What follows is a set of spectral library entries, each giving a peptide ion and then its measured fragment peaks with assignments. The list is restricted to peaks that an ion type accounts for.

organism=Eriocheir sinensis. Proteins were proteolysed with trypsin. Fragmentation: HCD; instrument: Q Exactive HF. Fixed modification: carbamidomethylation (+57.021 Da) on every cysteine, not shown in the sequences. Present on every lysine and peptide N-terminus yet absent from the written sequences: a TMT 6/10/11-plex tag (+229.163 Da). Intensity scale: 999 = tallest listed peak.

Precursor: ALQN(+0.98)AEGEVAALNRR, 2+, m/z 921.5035
    112.0870(73) "imm R-17"
    158.0923(31) "y1-17"
    175.1189(955) "y1"
    230.1700(455) "tag ion"
    273.2126(73) "a1"
    301.2071(195) "b1"
    331.2194(30) "y2"
    386.2958(60) "a2"
    414.2905(183) "b2"
    542.3495(98) "b3"
    593.3210(160) "y11^2"
    657.3760(657) "b4"
    728.4126(69) "b5"
    829.4554(30) "a6"
    834.4465(96) "b14^2"
    834.9489(136) "b14^2 13C"
    857.4564(136) "b6"
    912.4997(311) "prec-18^2"
    912.9928(999) "prec-17^2"
    968.5267(32) "y9-17"
    985.5553(92) "y9"
    1043.5179(120) "b8"
    1142.5852(57) "b9"
    1168.6046(106) "y11-17"
    1185.6318(250) "y11"
    1284.6548(64) "b11"
    1397.7452(51) "b12"
    1667.8904(175) "b14"
Conf.: very strong